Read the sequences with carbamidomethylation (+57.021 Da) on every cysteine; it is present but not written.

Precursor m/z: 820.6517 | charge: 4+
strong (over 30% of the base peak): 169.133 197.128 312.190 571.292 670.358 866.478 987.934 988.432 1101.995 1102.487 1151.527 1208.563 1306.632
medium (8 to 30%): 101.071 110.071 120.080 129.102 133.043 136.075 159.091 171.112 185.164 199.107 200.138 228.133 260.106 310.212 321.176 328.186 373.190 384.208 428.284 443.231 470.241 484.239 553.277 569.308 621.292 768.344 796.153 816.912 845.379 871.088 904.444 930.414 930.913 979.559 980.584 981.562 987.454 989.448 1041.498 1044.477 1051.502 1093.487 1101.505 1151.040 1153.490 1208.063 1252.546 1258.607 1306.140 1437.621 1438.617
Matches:
1. TPLMQVPVLVDLNGN(deam)HLWVNCEQHYSSK - 45%
2. TPLMQVPVLVDLN(deam)GNHLWVNCEQHYSSK - 15%
3. TPLMQVPVLVDLNGNHLWVN(deam)CEQHYSSK - 15%
4. TPLMQVPVLVDLNGNHLWVNCEQ(deam)HYSSK - 5%
Same sequence; the site is what is uncertain.
Measured neutral mass: 3278.578 Da
Ions assigned for the leading candidate: b6 at 670.358 | b8 at 866.478 | b3 at 312.190 | b5 at 571.292 | y15++ iso1 at 930.913 | y1-H2O at 129.102 | b2 at 199.107 | int PVL at 310.212 | a2 at 171.112 | y3 at 321.176 | Imm-H at 110.071 | y15++ at 930.414 | y11 iso1 at 1438.617 | y4 at 484.239 | y5 at 621.292 | b4 at 443.231 | int PLMQV at 569.308 | b9 at 979.559 | Imm-W at 159.091 | int LMQ at 373.190 | Imm-C(cam) at 133.043 | b5-H2O at 553.277 | y11 at 1437.621 | int PLMQ at 470.241 | int LVD at 328.186 | Imm-Y at 136.075 | Imm-Q at 101.071

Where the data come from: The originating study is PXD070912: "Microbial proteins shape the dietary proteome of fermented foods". Metaproteomic survey of 17 fermented foods, each analysed in triplicate, to measure how much microbial protein contributes to the food proteome. This subset holds three tempeh runs. The digestion used trypsin. Spectra from Orbitrap Exploris 480, fragmentation method HCD.